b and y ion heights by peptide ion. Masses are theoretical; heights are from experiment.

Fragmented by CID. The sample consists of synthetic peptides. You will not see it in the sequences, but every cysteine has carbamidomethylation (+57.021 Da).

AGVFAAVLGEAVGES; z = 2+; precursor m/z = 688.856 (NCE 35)
```text
228.134;0.05 [b3]
235.092;0.01 [y2]
292.114;0.12 [y3]
375.203;0.08 [b4]
391.182;0.13 [y4]
446.240;0.17 [b5]
462.219;0.11 [y5]
517.277;0.26 [b6]
591.262;0.16 [y6]
616.345;1.00 [b7]
648.284;0.80 [y7]
729.429;0.72 [b8]
761.368;0.82 [y8]
786.451;0.16 [b9]
860.436;0.30 [y9]
915.493;0.27 [b10]
931.473;0.17 [y10]
986.531;0.23 [b11]
1002.510;0.09 [y11]
1085.599;0.58 [b12]
1142.620;0.07 [b13]
1149.579;0.11 [y12]
1248.647;0.01 [y13]
1271.663;0.07 [b14]
```

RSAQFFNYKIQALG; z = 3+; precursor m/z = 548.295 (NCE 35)
```text
158.092;0.01 [b3++]
189.123;0.02 [y2]
222.122;0.01 [b4++]
244.140;0.01 [b2]
260.160;0.01 [y3]
295.656;0.01 [b5++]
315.178;0.01 [b3]
315.203;0.01 [y6++]
369.190;0.04 [b6++]
388.219;0.01 [y4]
396.734;0.01 [y7++]
426.212;0.03 [b7++]
443.236;0.02 [b4]
453.756;0.04 [y8++]
501.303;0.03 [y5]
507.743;0.03 [b8++]
527.290;0.05 [y9++]
571.791;0.01 [b9++]
590.305;0.04 [b5]
600.824;0.01 [y10++]
628.333;0.03 [b10++]
629.398;0.03 [y6]
664.854;0.01 [y11++]
692.362;0.06 [b11++]
700.372;0.01 [y12++]
727.881;1.00 [b12++]
737.373;0.02 [b6]
784.423;0.02 [b13++]
792.461;0.02 [y7]
851.416;0.01 [b7]
906.504;0.04 [y8]
1014.479;0.01 [b8]
1053.573;0.01 [y9]
1142.574;0.01 [b9]
```

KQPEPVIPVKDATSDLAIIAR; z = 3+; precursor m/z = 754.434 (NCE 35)
```text
242.132;0.01 [b4++]
246.156;0.01 [y2]
257.161;0.02 [b2]
272.184;0.01 [y5++]
340.192;0.01 [b6++]
354.214;0.01 [b3]
359.240;0.02 [y3]
386.240;0.01 [y7++]
429.756;0.01 [y8++]
445.261;0.01 [b8++]
472.324;0.02 [y4]
480.280;0.01 [y9++]
483.256;0.02 [b4]
543.361;0.04 [y5]
573.312;0.01 [y11++]
580.309;0.01 [b5]
616.356;0.02 [b11++]
637.359;0.05 [y12++]
651.874;0.03 [b12++]
656.445;0.05 [y6]
679.377;0.02 [b6]
686.893;0.01 [y13++]
702.398;0.03 [b13++]
735.420;0.17 [y14++]
745.914;0.07 [b14++]
771.472;0.03 [y7]
792.461;0.10 [b7]
803.428;0.04 [b15++]
841.496;0.01 [y16++]
858.504;0.05 [y8]
859.970;0.03 [b16++]
890.022;0.17 [y17++]
895.488;0.03 [b17++]
952.030;0.01 [b18++]
954.544;0.02 [y18++]
959.552;0.05 [y9]
988.583;0.04 [b9]
1003.070;1.00 [y19++]
1008.572;0.02 [b19++]
1030.589;0.04 [y10]
1044.091;0.02 [b20++]
1067.099;0.04 [y20++]
1116.678;0.01 [b10]
1145.616;0.06 [y11]
1231.704;0.01 [b11]
1273.711;0.01 [y12]
1302.742;0.01 [b12]
1372.779;0.01 [y13]
1403.789;0.01 [b13]
1469.832;0.04 [y14]
1490.821;0.01 [b14]
1582.916;0.01 [y15]
1718.932;0.01 [b16]
1789.969;0.01 [b17]
```

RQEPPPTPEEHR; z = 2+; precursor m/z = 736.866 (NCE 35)
```text
285.167;0.07 [b2]
312.178;0.23 [y2]
414.210;0.58 [b3]
441.220;0.15 [y3]
481.738;0.02 [y8++]
511.262;0.03 [b4]
581.280;0.01 [b10++]
608.315;0.01 [b5]
658.815;0.06 [y11++]
667.316;0.03 [y5]
705.368;0.07 [b6]
768.363;0.01 [y6]
806.416;0.06 [b7]
865.416;0.03 [y7]
903.468;0.01 [b8]
962.469;0.05 [y8]
1032.511;0.17 [b9]
1059.522;1.00 [y9]
1161.553;0.44 [b10]
1188.564;0.03 [y10]
1298.612;0.18 [b11]
1316.623;0.04 [y11]
```

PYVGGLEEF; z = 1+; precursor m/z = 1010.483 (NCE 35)
```text
295.129;0.01 [y2]
360.192;0.06 [b3]
417.213;0.06 [b4]
424.171;0.02 [y3]
474.235;0.06 [b5]
537.255;0.01 [y4]
587.319;0.31 [b6]
594.277;0.01 [y5]
651.298;0.09 [y6]
716.361;0.58 [b7]
750.367;0.21 [y7]
845.404;1.00 [b8]
913.430;0.03 [y8]
```

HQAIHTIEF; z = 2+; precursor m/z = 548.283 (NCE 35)
```text
166.086;0.09 [y1]
266.125;0.04 [b2]
294.156;0.03 [b5++]
295.129;0.05 [y2]
337.162;0.02 [b3]
344.680;0.12 [b6++]
380.205;0.01 [y6++]
401.222;0.17 [b7++]
408.213;0.03 [y3]
415.724;0.02 [y7++]
450.246;0.07 [b4]
465.743;1.00 [b8++]
479.753;0.01 [y8++]
509.261;0.04 [y4]
587.305;0.07 [b5]
646.320;0.05 [y5]
688.353;0.06 [b6]
759.404;0.01 [y6]
801.437;0.19 [b7]
830.441;0.11 [y7]
930.479;0.06 [b8]
958.499;0.03 [y8]
```

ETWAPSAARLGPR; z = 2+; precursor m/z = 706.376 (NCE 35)
```text
231.098;0.01 [b2]
272.172;0.02 [y2]
329.193;0.06 [y3]
335.211;0.01 [y6++]
370.730;0.01 [y7++]
414.246;0.01 [y8++]
417.177;0.07 [b3]
442.277;0.16 [y4]
462.772;0.21 [y9++]
485.741;0.01 [b9++]
488.214;0.04 [b4]
498.291;0.11 [y10++]
542.283;0.02 [b10++]
570.793;0.02 [b11++]
585.267;0.02 [b5]
591.331;0.18 [y11++]
598.378;0.03 [y5]
641.854;1.00 [y12++]
669.415;0.03 [y6]
672.299;0.01 [b6]
740.453;0.03 [y7]
743.336;0.01 [b7]
814.373;0.01 [b8]
827.485;0.02 [y8]
924.537;0.32 [y9]
970.474;0.08 [b9]
995.574;0.05 [y10]
1083.558;0.03 [b10]
1140.580;0.04 [b11]
1181.654;0.01 [y11]
1237.632;0.06 [b12]
1282.702;0.01 [y12]
```

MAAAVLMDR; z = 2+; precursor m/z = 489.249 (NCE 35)
```text
175.119;0.15 [y1]
203.085;0.20 [b2]
274.122;0.28 [b3]
290.146;0.11 [y2]
317.173;0.09 [y5++]
345.159;0.30 [b4]
352.692;0.01 [y6++]
388.210;0.04 [y7++]
421.186;0.43 [y3]
423.729;0.01 [y8++]
444.228;0.52 [b5]
534.270;1.00 [y4]
557.312;0.28 [b6]
633.339;0.63 [y5]
688.352;0.08 [b7]
704.376;0.32 [y6]
775.413;0.70 [y7]
803.379;0.03 [b8]
846.450;0.14 [y8]
```

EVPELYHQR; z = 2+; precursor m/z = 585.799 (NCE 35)
```text
175.119;0.01 [y1]
229.118;0.01 [b2]
302.154;0.01 [y4++]
303.178;0.02 [y2]
326.171;0.01 [b3]
358.696;0.01 [y5++]
423.217;0.01 [y6++]
440.236;0.04 [y3]
455.214;0.01 [b4]
471.743;1.00 [y7++]
521.277;0.03 [y8++]
568.298;0.07 [b5]
603.300;0.04 [y4]
716.384;0.04 [y5]
731.361;0.01 [b6]
845.426;0.01 [y6]
868.420;0.01 [b7]
942.479;0.07 [y7]
996.479;0.01 [b8]
1041.548;0.01 [y8]
```

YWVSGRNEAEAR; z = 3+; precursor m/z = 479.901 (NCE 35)
```text
175.119;0.01 [y1]
188.103;0.01 [y3++]
246.156;0.02 [y2]
288.143;0.01 [y5++]
345.164;0.01 [y6++]
350.150;0.21 [b2]
375.190;0.01 [b6++]
375.199;0.01 [y3]
423.215;0.01 [y7++]
432.212;0.01 [b7++]
446.236;0.01 [y4]
449.218;0.03 [b3]
451.726;0.05 [y8++]
495.242;0.25 [y9++]
496.733;0.01 [b8++]
532.251;0.01 [b9++]
536.250;0.02 [b4]
544.776;1.00 [y10++]
575.278;0.01 [y5]
593.272;0.01 [b5]
596.773;0.01 [b10++]
632.291;0.01 [b11++]
637.815;0.08 [y11++]
689.321;0.01 [y6]
749.373;0.01 [b6]
845.422;0.01 [y7]
863.416;0.01 [b7]
902.444;0.01 [y8]
989.476;0.01 [y9]
992.458;0.01 [b8]
1063.496;0.01 [b9]
```

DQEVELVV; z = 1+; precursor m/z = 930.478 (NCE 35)
```text
330.239;0.01 [y3]
373.135;0.01 [b3]
459.281;0.01 [y4]
472.204;0.02 [b4]
558.350;0.01 [y5]
601.246;0.03 [b5]
687.392;0.01 [y6]
714.330;0.23 [b6]
813.399;1.00 [b7]
815.451;0.01 [y7]
```

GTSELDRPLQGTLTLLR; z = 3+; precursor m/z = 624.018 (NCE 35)
```text
175.119;0.01 [y1]
201.147;0.01 [y3++]
246.108;0.01 [b3]
251.671;0.01 [y4++]
288.203;0.10 [y2]
308.213;0.01 [y5++]
358.737;0.02 [y6++]
375.151;0.07 [b4]
380.185;0.01 [b7++]
387.248;0.01 [y7++]
401.287;0.16 [y3]
428.712;0.03 [b8++]
451.277;0.09 [y8++]
485.254;0.17 [b9++]
488.235;0.20 [b5]
502.335;0.62 [y4]
556.345;0.14 [y10++]
615.419;0.30 [y5]
628.318;0.13 [b12++]
634.396;0.17 [y11++]
684.859;0.47 [b13++]
691.909;0.64 [y12++]
716.466;0.11 [y6]
735.383;0.22 [b14++]
748.451;1.00 [y13++]
759.363;0.19 [b7]
773.488;0.50 [y7]
812.973;0.46 [y14++]
848.467;0.21 [b16++]
856.416;0.69 [b8]
856.489;0.69 [y15++]
901.547;0.12 [y8]
969.500;0.08 [b9]
1014.631;0.01 [y9]
1097.559;0.02 [b10]
1111.683;0.01 [y10]
1154.580;0.01 [b11]
1255.628;0.01 [b12]
```

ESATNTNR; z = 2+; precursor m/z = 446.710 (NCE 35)
```text
175.119;0.57 [y1]
217.082;0.41 [b2]
288.119;0.07 [b3]
289.162;0.04 [y2]
303.154;0.02 [y5++]
338.672;0.33 [y6++]
389.167;0.25 [b4]
390.210;0.09 [y3]
503.210;0.02 [b5]
504.252;0.08 [y4]
604.257;0.03 [b6]
605.300;0.07 [y5]
676.337;0.40 [y6]
718.300;0.46 [b7]
763.369;1.00 [y7]
```